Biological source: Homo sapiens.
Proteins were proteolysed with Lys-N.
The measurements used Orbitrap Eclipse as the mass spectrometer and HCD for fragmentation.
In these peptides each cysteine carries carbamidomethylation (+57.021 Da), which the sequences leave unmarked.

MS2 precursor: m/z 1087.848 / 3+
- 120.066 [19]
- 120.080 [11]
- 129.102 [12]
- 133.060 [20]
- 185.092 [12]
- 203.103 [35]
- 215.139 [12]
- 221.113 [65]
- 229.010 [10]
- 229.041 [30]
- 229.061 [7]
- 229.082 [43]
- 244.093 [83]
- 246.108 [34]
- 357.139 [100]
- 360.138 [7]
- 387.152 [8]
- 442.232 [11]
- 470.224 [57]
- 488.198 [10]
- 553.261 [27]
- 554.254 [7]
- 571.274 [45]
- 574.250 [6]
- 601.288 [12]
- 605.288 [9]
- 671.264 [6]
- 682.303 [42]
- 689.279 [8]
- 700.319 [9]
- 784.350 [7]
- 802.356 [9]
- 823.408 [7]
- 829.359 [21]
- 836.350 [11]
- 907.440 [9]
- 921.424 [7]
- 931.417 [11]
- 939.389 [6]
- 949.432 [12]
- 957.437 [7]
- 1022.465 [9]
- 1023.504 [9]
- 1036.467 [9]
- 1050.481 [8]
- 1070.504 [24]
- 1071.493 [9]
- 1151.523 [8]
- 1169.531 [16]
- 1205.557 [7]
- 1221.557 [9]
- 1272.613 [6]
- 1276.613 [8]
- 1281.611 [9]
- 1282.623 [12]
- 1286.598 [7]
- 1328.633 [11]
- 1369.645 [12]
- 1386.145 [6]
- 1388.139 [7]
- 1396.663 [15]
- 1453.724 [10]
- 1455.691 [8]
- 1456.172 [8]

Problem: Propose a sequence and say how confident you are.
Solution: [Acetyl]-ADQLTEEQIAEFKEAFSLFDKDGDGTITT
Certainty: confident
Alternatives: none close

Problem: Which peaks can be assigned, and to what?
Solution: {"y1": 120.066, "y2": 221.113, "y9": 907.440, "y10": 1022.465, "y11": 1169.531, "y12": 1282.623, "y13": 1369.645, "y23^2+": 1281.611, "y25^2+": 1396.663, "b2": 229.082, "b3": 357.139, "b4": 470.224, "b5": 571.274, "b6": 700.319, "b7": 829.359, "b9": 1070.504, "y2-H2O": 203.103, "y11-H2O": 1151.523, "y23-H2O^2+": 1272.613, "y25-NH3^2+": 1388.139, "b5-H2O": 553.261, "b5-NH3": 554.254, "b6-H2O": 682.303, "b26-NH3^2+": 1456.172, "a4": 442.232, "internal LT": 215.139, "internal DQ": 244.093, "internal TEE": 360.138, "internal EEQ": 387.152, "internal TEEQ": 488.198, "imm. F": 120.080}

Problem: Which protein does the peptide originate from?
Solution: Calmodulin-1 (CALM1, P0DP23), residues 2 to 30.

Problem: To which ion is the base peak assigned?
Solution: The ion b3 gives the peak at m/z 357.139; it corresponds to the first 3 residues (ADQ), charge 1+.

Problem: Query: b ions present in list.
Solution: b2, b3, b4, b5, b6, b7 and b9.